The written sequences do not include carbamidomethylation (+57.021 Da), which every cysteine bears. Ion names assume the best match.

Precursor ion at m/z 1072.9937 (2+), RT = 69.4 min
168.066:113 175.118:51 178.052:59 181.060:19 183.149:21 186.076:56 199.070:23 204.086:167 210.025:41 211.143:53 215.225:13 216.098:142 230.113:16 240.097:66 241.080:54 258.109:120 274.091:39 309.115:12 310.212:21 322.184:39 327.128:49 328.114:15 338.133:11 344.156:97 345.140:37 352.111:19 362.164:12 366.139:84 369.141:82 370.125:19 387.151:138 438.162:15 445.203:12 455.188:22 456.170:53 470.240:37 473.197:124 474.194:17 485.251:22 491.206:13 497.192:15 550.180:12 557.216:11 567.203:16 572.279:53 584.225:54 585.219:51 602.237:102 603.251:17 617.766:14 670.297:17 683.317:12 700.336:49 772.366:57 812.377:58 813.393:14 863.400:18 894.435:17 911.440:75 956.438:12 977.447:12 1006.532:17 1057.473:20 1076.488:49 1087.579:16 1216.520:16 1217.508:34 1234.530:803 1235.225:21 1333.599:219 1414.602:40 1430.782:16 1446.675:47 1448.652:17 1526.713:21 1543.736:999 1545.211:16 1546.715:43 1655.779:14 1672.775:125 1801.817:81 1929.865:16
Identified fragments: y1 at 175.118, internal-PL-CO at 183.149, b2-NH3 at 199.070, internal-PL at 211.143, b2 at 216.098, internal-QQ[Deamidated]-CO at 230.113, internal-QQ[Deamidated] at 258.109, internal-PLV at 310.212, y2 at 322.184, b3-NH3 at 327.128, b3 at 344.156, internal-QQ[Deamidated]E-H2O at 369.141, internal-QQ[Deamidated]E at 387.151, a4 at 445.203, b4-H2O at 455.188, b4-NH3 at 456.170, internal-PLVC at 470.240, b4 at 473.197, y3 at 485.251, y4 at 572.279, b5-H2O at 584.225, b5-NH3 at 585.219, b5 at 602.237, y9++ at 617.766, y5-NH3 at 683.317, y5 at 700.336, y12++ at 772.366, b7 at 812.377, y6 at 863.400, b8 at 911.440, y15-H2O++ at 956.438, y7 at 977.447, y8-NH3 at 1057.473, y9-H2O at 1216.520, y9-NH3 at 1217.508, y9 at 1234.530, y10 at 1333.599, y11 at 1446.675, y12-NH3 at 1526.713, y12 at 1543.736, y13 at 1672.775, y14 at 1801.817, y15 at 1929.865
Peptide call: SQQQ[Deamidated]EPLVCPNYQSYFR (fair) or SQQ[Deamidated]QEPLVCPNYQSYFR (speculative)

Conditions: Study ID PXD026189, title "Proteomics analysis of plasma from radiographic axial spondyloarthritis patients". Source species: Homo sapiens. Conditions of this sample: material: depleted plasma; time: baseline; treatment: none (pre-treatment); clinical group: axial spondyloarthritis, non-responder. The proteins were cleaved with trypsin. Spectrometer: Q Exactive HF.